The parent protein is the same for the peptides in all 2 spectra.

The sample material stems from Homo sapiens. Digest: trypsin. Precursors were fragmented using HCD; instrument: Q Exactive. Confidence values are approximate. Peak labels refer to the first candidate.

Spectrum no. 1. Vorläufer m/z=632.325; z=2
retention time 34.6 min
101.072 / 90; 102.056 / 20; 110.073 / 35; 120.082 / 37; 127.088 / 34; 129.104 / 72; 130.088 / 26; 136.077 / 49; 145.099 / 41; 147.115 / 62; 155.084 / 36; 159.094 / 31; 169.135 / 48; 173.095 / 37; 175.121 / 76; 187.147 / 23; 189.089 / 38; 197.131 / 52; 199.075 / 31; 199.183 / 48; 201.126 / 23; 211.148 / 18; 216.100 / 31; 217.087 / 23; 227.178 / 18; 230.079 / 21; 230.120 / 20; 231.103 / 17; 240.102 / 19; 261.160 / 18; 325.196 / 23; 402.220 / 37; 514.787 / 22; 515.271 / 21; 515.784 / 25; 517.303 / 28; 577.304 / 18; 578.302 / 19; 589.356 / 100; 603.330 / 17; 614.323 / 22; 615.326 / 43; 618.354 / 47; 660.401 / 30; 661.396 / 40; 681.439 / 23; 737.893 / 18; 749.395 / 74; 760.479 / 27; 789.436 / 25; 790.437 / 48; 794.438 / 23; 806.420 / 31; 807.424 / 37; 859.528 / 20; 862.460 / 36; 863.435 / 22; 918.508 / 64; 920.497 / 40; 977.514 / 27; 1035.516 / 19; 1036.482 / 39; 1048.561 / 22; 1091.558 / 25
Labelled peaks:
| m/z | ion |
|---|---|
| 147.115 | y1 +K |
| 517.303 | y4 +ELQ |
| 618.354 | y5 +T |
| 749.395 | y6 +M |
| 977.514 | y8 +DL |
| 1091.558 | y9 +N |
| 173.095 | b2 +AT |
| 129.104 | y1-H2O |
| 130.088 | y1-NH3 |
| 155.084 | b2-H2O |
| 145.099 | a2 |
| 101.072 | imm. Q |
| 102.056 | imm. E |
Assignment: ATNDLMTELQK - 0.99

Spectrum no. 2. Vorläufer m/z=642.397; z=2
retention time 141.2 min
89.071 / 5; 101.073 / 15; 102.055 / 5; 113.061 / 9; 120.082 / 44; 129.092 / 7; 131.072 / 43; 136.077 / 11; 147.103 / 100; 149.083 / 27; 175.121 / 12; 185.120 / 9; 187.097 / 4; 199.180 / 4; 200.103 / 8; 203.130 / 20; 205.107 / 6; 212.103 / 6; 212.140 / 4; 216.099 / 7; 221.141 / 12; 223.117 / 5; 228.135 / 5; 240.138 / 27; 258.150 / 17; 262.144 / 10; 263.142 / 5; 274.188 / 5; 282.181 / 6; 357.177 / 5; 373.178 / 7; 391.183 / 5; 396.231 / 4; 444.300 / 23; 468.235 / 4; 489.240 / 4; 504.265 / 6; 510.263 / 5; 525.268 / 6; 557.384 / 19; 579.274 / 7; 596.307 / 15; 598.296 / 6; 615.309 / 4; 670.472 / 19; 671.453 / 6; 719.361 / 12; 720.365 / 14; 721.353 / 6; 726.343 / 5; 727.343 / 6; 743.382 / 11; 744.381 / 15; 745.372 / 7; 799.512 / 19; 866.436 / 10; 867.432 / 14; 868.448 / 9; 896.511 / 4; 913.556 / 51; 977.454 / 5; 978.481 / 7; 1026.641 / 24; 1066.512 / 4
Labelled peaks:
| m/z | ion |
|---|---|
| 175.121 | y1 +R |
| 274.188 | y2 +V |
| 444.300 | y4 +GL |
| 557.384 | y5 +I |
| 670.472 | y6 +L |
| 799.512 | y7 +E |
| 913.556 | y8 +N |
| 1026.641 | y9 +L |
| 258.150 | b3 +GSI |
| 240.138 | b3-H2O |
| 596.307 | b6-H2O |
| 102.055 | imm. E |
Assignment: GSILNELIGLVR - 0.99

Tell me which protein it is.
Cullin-associated NEDD8-dissociated protein 1 (CAND1, Q86VP6).

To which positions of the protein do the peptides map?
ATNDLMTELQK (26-36), GSILNELIGLVR (732-743).

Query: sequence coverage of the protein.
23 of 1230 amino acid residues (2%).